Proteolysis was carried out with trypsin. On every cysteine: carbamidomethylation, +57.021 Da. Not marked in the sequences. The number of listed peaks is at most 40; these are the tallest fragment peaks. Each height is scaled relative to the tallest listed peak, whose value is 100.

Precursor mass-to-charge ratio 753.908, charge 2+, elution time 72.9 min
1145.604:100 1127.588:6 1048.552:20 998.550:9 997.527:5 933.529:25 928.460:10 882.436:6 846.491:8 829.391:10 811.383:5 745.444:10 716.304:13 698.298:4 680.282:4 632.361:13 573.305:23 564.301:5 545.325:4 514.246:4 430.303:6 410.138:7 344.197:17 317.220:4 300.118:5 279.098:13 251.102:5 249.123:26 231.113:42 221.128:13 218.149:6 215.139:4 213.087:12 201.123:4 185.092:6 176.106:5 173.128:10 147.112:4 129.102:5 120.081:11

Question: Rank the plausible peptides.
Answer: FTIPDSTLSDIVAK
Posterior probability: 99%
Also possible: none in contention

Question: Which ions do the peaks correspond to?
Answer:
* 1145.604 = y11
* 231.113 = b2-H2O
* 249.123 = b2
* 933.529 = y9
* 573.305 = y11++
* 1048.552 = y10
* 344.197 = b3-H2O
* 632.361 = y6
* 221.128 = a2
* 213.087 = internal-PD
* 120.081 = imm. F
* 745.444 = y7
* 846.491 = y8
* 430.303 = y4
* 1127.588 = y11-H2O
* 218.149 = y2
* 185.092 = internal-PD-CO
* 129.102 = y1-H2O
* 564.301 = y11-H2O++
* 300.118 = internal-PDS
* 215.139 = internal-TI
* 545.325 = y5
* 147.112 = y1
* 201.123 = y2-NH3
* 317.220 = y3